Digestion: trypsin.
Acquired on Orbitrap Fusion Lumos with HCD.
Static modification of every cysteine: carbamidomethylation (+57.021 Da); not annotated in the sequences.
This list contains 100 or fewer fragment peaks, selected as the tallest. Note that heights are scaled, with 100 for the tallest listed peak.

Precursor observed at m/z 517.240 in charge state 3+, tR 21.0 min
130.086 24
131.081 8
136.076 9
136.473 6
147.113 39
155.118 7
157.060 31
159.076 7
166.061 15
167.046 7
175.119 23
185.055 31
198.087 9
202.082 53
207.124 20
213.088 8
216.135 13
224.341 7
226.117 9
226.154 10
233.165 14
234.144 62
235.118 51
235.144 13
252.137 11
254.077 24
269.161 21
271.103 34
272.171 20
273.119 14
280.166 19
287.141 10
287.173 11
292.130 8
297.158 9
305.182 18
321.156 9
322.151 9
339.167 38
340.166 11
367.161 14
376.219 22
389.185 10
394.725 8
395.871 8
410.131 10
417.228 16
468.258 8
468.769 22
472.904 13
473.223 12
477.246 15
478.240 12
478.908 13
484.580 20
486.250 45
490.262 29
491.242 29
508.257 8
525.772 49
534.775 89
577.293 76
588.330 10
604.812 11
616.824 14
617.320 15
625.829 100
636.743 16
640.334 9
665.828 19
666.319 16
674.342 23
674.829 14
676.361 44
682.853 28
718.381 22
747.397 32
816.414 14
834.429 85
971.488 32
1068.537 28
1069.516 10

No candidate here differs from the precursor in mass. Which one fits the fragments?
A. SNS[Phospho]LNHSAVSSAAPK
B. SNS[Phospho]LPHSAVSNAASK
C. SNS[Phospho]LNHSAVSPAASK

B - SNS[Phospho]LPHSAVSNAASK. Series b and y, matched ions: 5 for A, 14 for B and 8 for C.

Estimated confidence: confident, 99%
Peak identities:
147.113  y_1 +K
234.144  y_2 +S
305.182  y_3 +A
376.219  y_4 +A
490.262  y_5 +N
577.293  y_6 +S
676.361  y_7 +V
747.397  y_8 +A
834.429  y_9 +S
971.488  y_10 +H
486.250  y_10 2+
1068.537  y_11 +P
534.775  y_11 2+
202.082  b_2 +SN
130.086  y_1-NH3
216.135  y_2-H2O
287.173  y_3-H2O
816.414  y_9-H2O
477.246  y_10-H2O 2+
525.772  y_11-H2O 2+
625.829  y_13-H3PO4 2+
682.853  y_14-H3PO4 2+
185.055  b_2-NH3
271.103  b_3-H3PO4
484.580  precursor-H3PO4 3+
131.081  int SA-CO
159.076  int SA
207.124  int PH-CO
235.118  int PH
273.119  int SNA
322.151  int PHS